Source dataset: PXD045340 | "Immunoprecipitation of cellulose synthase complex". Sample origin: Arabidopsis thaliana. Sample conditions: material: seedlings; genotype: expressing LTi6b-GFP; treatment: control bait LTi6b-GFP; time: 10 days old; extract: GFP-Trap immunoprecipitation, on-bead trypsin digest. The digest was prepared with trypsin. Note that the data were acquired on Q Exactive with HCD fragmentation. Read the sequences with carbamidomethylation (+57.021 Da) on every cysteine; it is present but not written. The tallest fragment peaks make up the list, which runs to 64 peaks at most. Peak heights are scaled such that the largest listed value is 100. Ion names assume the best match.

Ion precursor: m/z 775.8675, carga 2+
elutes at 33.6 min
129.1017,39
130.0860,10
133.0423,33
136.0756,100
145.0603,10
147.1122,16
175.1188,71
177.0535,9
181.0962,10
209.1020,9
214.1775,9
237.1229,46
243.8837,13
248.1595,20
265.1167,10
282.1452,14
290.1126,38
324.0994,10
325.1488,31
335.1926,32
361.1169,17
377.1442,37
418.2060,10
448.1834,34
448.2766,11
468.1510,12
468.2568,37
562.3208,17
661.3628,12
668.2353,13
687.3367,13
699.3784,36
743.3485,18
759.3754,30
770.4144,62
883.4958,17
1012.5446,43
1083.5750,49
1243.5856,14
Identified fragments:
immonium Y	136.0756
y(7)	770.4144
y(10)	1083.5750
y(9)	1012.5446
y(1)-H2O	129.1017
b(2)-H2O	290.1126
y(6)	699.3784
immonium C(cam)	133.0423
y(3)	335.1926
y(2)	248.1595
y(8)	883.4958
y(5)	562.3208
int(CAE)	361.1169
y(1)	147.1122
b(5)	668.2353
b(3)	468.1510
y(4)	448.2766
int(YC)	324.0994
y(1)-NH3	130.0860
b(1)	145.0603
int(AH)	209.1020
Suggested sequence: [+43.0058]-TYCAEIAHNISTK
ID confidence: 0.90
Chemical formula: C65H103N19O23S; Monoisotopic mass: 1549.7195 Da; Mass error: +0.6 ppm; Intensity explained: 59%; Backbone bonds with an ion: 11 of 12; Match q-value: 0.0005; From protein: Large ribosomal subunit protein eL32y (RPL32B, Q9FHG2); Organism: Arabidopsis thaliana; Precursor neutral mass: 1549.720 Da; Stretches of unproven order: Y2-C3